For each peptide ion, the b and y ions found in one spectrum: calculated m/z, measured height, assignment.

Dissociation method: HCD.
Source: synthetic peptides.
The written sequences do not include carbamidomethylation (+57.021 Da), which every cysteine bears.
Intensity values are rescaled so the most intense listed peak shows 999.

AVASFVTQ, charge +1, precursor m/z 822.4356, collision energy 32
147.076 357 y_1
171.113 377 b_2
242.150 285 b_3
248.124 999 y_2
329.182 428 b_4
347.193 92 y_3
476.250 734 b_5
575.319 153 b_6
676.366 82 b_7

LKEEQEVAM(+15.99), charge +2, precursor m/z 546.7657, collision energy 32
166.053 999 y_1
237.090 829 y_2
242.186 70 b_2
336.159 60 y_3
371.229 50 b_3
379.190 40 b_6²⁺
428.724 20 b_7²⁺
464.243 20 b_8²⁺
465.201 20 y_4
500.271 40 b_4
628.330 70 b_5
757.373 210 b_6
856.441 220 b_7
927.478 190 b_8
979.440 20 y_8

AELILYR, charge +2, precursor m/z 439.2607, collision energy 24
175.119 60 y_1
201.087 759 b_2
282.679 20 y_4²⁺
314.171 290 b_3
338.182 180 y_2
339.221 60 y_5²⁺
427.255 50 b_4
451.266 689 y_3
564.350 669 y_4
677.434 999 y_5
806.477 50 y_6

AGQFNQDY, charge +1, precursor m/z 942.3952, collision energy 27
129.066 130 b_2
182.081 230 y_1
257.124 999 b_3
404.193 340 b_4
425.167 240 y_3
518.236 799 b_5
539.210 420 y_4
646.294 529 b_6
686.278 270 y_5
761.321 929 b_7

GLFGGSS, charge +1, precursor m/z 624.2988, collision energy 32
106.050 62 y_1
171.113 453 b_2
193.082 402 y_2
250.103 196 y_3
307.125 288 y_4
318.181 433 b_3
375.203 371 b_4
432.224 216 b_5
454.193 999 y_5
519.256 165 b_6
567.277 62 y_6

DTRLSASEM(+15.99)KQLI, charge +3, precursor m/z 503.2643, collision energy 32
132.102 999 y_1
217.082 110 b_2
245.186 220 y_2
287.153 70 b_5²⁺
322.672 60 b_6²⁺
366.188 50 b_7²⁺
373.183 170 b_3
373.245 20 y_3
389.212 20 y_6²⁺
430.709 30 b_8²⁺
432.728 20 y_7²⁺
486.267 140 b_4
501.340 130 y_4
504.227 30 b_9²⁺
568.274 90 b_10²⁺
573.299 290 b_5
632.304 769 b_11²⁺
644.336 549 b_6
648.375 180 y_5
688.846 280 b_12²⁺
731.368 200 b_7
777.417 40 y_6
860.411 170 b_8
864.450 30 y_7
1007.446 160 b_9
1135.541 120 b_10

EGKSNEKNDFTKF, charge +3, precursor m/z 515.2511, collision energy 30
166.086 999 y_1
187.071 10 b_2
294.181 330 y_2
315.166 20 b_3
387.193 20 b_7²⁺
395.229 150 y_3
444.215 40 b_8²⁺
450.235 80 y_7²⁺
501.728 70 b_9²⁺
514.756 80 y_8²⁺
516.241 30 b_5
542.297 190 y_4
571.777 50 y_9²⁺
575.262 40 b_10²⁺
615.293 220 y_10²⁺
625.786 80 b_11²⁺
645.284 80 b_6
657.324 170 y_5
679.341 60 y_11²⁺
689.833 300 b_12²⁺
707.852 70 y_12²⁺
771.367 290 y_6
773.379 50 b_7
899.462 20 y_7

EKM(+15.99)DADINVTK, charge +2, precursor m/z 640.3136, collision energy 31
147.113 741 y_1
248.160 999 y_2
258.145 274 b_2
347.229 242 y_3
405.180 97 b_3
461.272 387 y_4
574.356 322 y_5
575.792 258 y_10²⁺
689.383 354 y_6
760.420 435 y_7
819.355 97 b_7
875.447 806 y_8
933.398 129 b_8
1022.482 758 y_9

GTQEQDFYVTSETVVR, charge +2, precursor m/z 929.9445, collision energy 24
175.119 170 y_1
274.187 120 y_2
287.135 120 b_3
373.256 70 y_3
416.178 200 b_4
474.303 160 y_4
544.236 110 b_5
603.346 100 y_5
659.263 110 b_6
690.378 290 y_6
722.359 30 y_12²⁺
791.426 999 y_7
806.332 210 b_7
850.910 200 y_14²⁺
890.494 709 y_8
901.434 120 y_15²⁺
969.395 200 b_8
1053.557 809 y_9
1068.463 180 b_9
1200.626 420 y_10
1315.653 599 y_11
1443.711 360 y_12
1572.754 260 y_13

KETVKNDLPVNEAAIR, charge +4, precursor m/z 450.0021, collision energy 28
175.119 190 y_1
180.124 40 y_3²⁺
215.642 30 y_4²⁺
258.145 30 b_2
288.203 290 y_2
310.175 20 b_8³⁺
337.185 40 y_6²⁺
342.526 60 b_9³⁺
359.240 999 y_3
408.217 120 b_7²⁺
430.277 589 y_4
435.246 20 y_8²⁺
456.577 30 b_12³⁺
458.261 120 b_4
464.759 769 b_8²⁺
491.788 20 y_9²⁺
513.285 440 b_9²⁺
559.320 310 y_5
562.819 300 b_10²⁺
586.356 30 b_5
619.841 210 b_11²⁺
670.370 30 y_12²⁺
673.363 260 y_6
684.362 150 b_12²⁺
772.431 10 y_7
815.426 30 b_7
928.510 70 b_8

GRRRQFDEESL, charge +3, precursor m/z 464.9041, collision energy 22
132.102 302 y_1
219.134 260 y_2
327.699 21 b_5²⁺
348.177 21 y_3
401.233 31 b_6²⁺
458.747 999 b_7²⁺
477.219 125 y_4
523.268 104 b_8²⁺
587.789 541 b_9²⁺
631.305 364 b_10²⁺